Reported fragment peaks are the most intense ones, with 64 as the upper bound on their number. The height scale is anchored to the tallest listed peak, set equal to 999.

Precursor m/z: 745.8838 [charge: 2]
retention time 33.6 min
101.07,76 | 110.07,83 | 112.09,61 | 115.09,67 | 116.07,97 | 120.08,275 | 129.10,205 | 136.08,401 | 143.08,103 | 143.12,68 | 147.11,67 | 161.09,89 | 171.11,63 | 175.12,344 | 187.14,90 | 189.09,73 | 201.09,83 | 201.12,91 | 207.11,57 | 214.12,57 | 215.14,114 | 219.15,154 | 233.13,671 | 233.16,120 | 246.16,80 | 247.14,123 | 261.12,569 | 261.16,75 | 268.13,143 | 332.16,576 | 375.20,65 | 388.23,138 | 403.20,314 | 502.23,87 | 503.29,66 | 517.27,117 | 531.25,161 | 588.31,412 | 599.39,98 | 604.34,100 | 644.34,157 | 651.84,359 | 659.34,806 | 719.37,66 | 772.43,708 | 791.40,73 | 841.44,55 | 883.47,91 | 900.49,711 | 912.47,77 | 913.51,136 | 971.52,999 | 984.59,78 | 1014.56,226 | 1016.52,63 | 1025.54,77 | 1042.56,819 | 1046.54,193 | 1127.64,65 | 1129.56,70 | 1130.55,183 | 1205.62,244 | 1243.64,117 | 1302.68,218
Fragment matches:
y1: 175.12
y2: 246.16
y4: 388.23
y5: 517.27
y6: 588.31
y7: 659.34
y8: 772.43
y9: 900.49
y10: 971.52
y11: 1042.56
y12: 1205.62
y13: 1302.68
y13++: 651.84
b2: 189.09
y9-NH3: 883.47
y11-NH3: 1025.54
b3-H2O: 268.13
b5-H2O: 502.23
a2: 161.09
int. AA-CO: 115.09
int. AA: 143.08
int. AE: 201.09
int. AAA: 214.12
int. PY-CO: 233.13
int. PY: 261.12
int. PYA: 332.16
int. PYAA: 403.20
int. PYAAQ: 531.25
int. PYAAQL: 644.34
Q immonium: 101.07
R-NH3 immonium: 112.09
Y immonium: 136.08
Sequence: STPYAAQLAAEAAAR [secure]
Modifications: none | Calculated monoisotopic mass: 1489.7525 Da | Share of listed intensity explained: 74% | Cleavages seen: 12 of 14 | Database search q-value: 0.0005 | Order taken from the database: S1-T2

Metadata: Conditions of this sample: organism: Homo sapiens; material: ancient dental calculus; protein fraction: insoluble (GuHCl). Proteolytic enzyme: trypsin.